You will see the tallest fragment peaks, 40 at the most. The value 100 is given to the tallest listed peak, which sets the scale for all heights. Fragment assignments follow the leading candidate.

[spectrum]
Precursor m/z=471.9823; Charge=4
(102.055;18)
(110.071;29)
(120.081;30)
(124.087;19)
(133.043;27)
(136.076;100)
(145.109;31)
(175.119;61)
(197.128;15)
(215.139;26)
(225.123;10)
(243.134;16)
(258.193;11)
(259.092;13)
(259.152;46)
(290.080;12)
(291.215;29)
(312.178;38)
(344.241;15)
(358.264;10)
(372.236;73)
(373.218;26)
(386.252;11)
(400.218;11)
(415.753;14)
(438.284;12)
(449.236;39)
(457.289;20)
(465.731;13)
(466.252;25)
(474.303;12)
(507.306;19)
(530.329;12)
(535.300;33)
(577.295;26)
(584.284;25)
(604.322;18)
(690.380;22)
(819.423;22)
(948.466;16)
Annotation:
- y1 +R, 175.119
- y2 +H, 312.178
- y3 +H, 449.236
- y3++, 225.123
- y4 +Q, 577.295
- y5 +L, 690.380
- y6 +E, 819.423
- y7 +E, 948.466
- b1 +(+144.10)-N, 259.152
- b2 +L, 372.236
- b3 +Y, 535.300
- y7-H2O++, 465.731
- a2, 344.241
- a3, 507.306
- internal-EL-CO, 215.139
- internal-EL, 243.134
- internal-EE, 259.092
- internal-C(+57.02)E, 290.080
- imm. E, 102.055
- imm. H, 110.071
- imm. C(cam), 133.043
- imm. Y, 136.076
- cleaved tag, 145.109
Candidate: (+144.10)-NLYC(+57.02)ELEELQHHR
Confidence: 0.99
Modified residues: an iTRAQ 4-plex tag on the N-terminus and carbamidomethylation on C4
Monoisotopic mass: 1883.9070 Da
Mass error: -3.7 ppm
Share of listed intensity explained: 70%
Cleavages seen: 10 of 12
Protein's organism: Mus musculus

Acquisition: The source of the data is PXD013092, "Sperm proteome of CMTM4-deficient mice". Species sampled: Mus musculus. The sample: material: sperm; itraq mix: Cmtm4 knockout and wild type. The proteins had been digested by trypsin. Instrument used: Q Exactive.